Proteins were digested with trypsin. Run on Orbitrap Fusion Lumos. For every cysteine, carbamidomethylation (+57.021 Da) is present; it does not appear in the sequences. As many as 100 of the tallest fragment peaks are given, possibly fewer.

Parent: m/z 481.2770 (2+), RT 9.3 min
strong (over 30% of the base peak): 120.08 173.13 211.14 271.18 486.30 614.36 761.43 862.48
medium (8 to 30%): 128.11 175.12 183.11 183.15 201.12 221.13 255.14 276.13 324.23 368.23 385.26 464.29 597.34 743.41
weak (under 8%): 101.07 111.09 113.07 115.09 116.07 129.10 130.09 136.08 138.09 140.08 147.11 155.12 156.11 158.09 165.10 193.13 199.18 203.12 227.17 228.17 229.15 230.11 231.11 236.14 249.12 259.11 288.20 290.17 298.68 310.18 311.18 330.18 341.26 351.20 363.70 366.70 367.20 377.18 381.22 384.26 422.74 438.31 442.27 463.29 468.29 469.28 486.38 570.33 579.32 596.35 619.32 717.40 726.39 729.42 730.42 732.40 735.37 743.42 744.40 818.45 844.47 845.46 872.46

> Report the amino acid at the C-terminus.
Arginine, R.

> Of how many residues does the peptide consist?
8 residues long.

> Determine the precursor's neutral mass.
960.539 Da, obtained as 2 × (m/z − 1.00728).

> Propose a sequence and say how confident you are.
  VTFQTPLR [very strong, 99%]

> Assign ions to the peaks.
761.43 (y6), 614.36 (y5), 211.14 (int(PL)), 862.48 (y7), 486.30 (y4), 120.08 (immonium F), 173.13 (a2), 271.18 (y2-17), 183.15 (int(PL-28)), 385.26 (y3), 201.12 (b2), 221.13 (int(TF-28)), 597.34 (y5-17), 175.12 (y1), 276.13 (int(FQ)), 183.11 (b2-18), 596.35 (y5-18), 158.09 (y1-17), 330.18 (b3-18), 298.68 (y5-18^2), 249.12 (int(TF)), 377.18 (int(TFQ)), 231.11 (int(TF-18)), 844.47 (y7-18), 743.42 (y6-18), 744.40 (y6-17), 845.46 (y7-17), 381.22 (y6^2), 468.29 (y4-18), 101.07 (immonium Q), 469.28 (y4-17), 230.11 (int(QT)), 288.20 (y2), 422.74 (y7-18^2)

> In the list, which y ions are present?
y1, y2, y3, y4, y5, y6 and y7.